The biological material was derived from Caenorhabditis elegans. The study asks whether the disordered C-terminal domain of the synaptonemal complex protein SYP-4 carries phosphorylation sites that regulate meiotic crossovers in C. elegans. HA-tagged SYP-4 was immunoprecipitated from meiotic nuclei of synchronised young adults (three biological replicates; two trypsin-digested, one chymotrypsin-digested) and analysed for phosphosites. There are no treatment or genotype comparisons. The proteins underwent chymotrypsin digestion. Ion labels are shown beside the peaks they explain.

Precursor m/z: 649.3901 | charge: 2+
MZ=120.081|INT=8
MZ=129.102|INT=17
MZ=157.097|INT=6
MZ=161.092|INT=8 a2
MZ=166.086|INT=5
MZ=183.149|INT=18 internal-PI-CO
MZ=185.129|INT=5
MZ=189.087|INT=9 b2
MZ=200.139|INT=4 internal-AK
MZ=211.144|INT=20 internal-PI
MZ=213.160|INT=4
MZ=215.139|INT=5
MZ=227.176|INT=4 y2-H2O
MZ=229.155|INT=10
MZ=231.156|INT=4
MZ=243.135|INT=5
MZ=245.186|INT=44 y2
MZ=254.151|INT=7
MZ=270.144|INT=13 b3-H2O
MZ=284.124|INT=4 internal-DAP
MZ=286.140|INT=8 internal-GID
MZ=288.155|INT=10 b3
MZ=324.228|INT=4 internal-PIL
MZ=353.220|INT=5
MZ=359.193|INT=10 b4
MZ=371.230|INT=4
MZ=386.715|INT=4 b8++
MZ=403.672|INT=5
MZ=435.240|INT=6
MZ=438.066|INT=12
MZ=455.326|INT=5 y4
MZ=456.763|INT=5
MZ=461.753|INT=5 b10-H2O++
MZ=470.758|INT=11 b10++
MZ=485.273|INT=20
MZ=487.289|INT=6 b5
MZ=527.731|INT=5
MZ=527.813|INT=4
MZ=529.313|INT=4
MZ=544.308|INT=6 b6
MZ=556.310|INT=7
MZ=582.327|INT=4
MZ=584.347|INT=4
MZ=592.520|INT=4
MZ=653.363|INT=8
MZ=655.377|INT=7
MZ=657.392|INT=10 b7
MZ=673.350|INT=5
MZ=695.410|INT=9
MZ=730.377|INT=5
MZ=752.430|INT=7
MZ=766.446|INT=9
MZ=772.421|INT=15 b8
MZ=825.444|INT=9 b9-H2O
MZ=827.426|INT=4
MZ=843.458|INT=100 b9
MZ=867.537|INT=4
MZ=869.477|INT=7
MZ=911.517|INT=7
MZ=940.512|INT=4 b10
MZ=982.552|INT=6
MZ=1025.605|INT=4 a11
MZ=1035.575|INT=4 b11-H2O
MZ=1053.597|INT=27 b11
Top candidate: TSVAKGIDAPILL
Confidence: near certain
Other contenders: none
Modifications: none
Molecular formula: C59H104N14O18
Theoretical neutral mass: 1296.7653 Da
Mass error: +0.3 ppm
Cleavages seen: 10 of 12
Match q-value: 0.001
Protein match: Intramembrane protease 2 (imp-2, P49049)
Protein positions: 317-329
Taxon: Caenorhabditis elegans
Precursor neutral mass: 1296.766 Da
Cleavage: one end was not made by the enzyme
Order taken from the database: T1-S2